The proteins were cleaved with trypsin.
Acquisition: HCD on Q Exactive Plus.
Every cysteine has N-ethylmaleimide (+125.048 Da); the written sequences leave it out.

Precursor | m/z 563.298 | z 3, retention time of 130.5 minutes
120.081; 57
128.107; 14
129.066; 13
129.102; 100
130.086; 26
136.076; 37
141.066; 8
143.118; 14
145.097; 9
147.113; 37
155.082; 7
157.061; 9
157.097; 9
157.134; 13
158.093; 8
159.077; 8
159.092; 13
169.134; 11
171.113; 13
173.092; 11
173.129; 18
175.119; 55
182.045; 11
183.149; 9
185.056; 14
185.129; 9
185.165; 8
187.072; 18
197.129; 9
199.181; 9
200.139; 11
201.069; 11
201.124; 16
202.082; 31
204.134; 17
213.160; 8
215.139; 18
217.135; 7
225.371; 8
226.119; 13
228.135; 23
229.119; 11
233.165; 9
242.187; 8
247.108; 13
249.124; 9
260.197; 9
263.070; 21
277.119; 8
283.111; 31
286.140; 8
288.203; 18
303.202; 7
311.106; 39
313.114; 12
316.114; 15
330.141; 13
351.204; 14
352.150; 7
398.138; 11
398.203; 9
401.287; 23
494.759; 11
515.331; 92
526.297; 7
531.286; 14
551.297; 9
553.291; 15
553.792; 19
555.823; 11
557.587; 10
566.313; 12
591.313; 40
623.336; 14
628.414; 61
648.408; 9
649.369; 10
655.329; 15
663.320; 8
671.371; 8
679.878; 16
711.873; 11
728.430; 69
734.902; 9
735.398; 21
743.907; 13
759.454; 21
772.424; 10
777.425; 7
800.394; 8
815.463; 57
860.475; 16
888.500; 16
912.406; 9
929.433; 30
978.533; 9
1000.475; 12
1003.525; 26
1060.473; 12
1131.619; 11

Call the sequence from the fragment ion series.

The uncharged mass of the precursor at m/z 563.298 (3+) is 1686.872 Da.

y series, C-terminal end first, starting from the mass of water plus a proton (19.018):
y1 175.119: +156.101 = R
y2 288.203: +113.084 = L/I
y3 401.287: +113.084 = L/I
y4 515.331: +114.044 = N
y5 628.414: +113.083 = L/I
y6 759.454: +131.040 = M
y7 888.500: +129.046 = E
y8 1003.525: +115.025 = D
y9 1131.619: +128.094 = K
Step from the last y ion to MH+: 556.26 = a gap, not read here

b series, N-terminal residue first, counted from a proton (1.007):
b2 202.082: +201.075 = perhaps N + S (order unknown)
b3 330.141: +128.059 = Q
b? 800.394: +470.253 = a gap, not read here
b? 929.433: +129.039 = E
b? 1060.473: +131.040 = M

Given the precursor mass, the b ion at 330.141 and the y ion at 1131.619 break bonds that are 227.13 apart: perhaps A + R, or L/I + N, or Q + V (order unknown)

Reading, N- to C-terminus: <201.075>Q<227.13>KDEMLNLLR (unresolved stretches are given as masses). Any L could be I.

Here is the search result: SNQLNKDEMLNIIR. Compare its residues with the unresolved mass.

SN weighs 201.075, for the gap of 201.075.
LN weighs 227.127, for the gap of 227.13.
Whole peptide: calculated 1686.872 Da, measured 1686.872.

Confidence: confident, 99%
Peak labels:
158.09: y1-NH3
175.12: y1
185.06: b2-NH3
202.08: b2
288.20: y2
313.11: b3-NH3
330.14: b3
401.29: y3
515.33: y4
566.31: y9++
623.34: y10++
628.41: y5
679.88: y11++
734.90: y12-H2O++
735.40: y12-NH3++
743.91: y12++
759.45: y6
800.39: b7
888.50: y7
912.41: b8-NH3
929.43: b8
1003.53: y8
1060.47: b9
1131.62: y9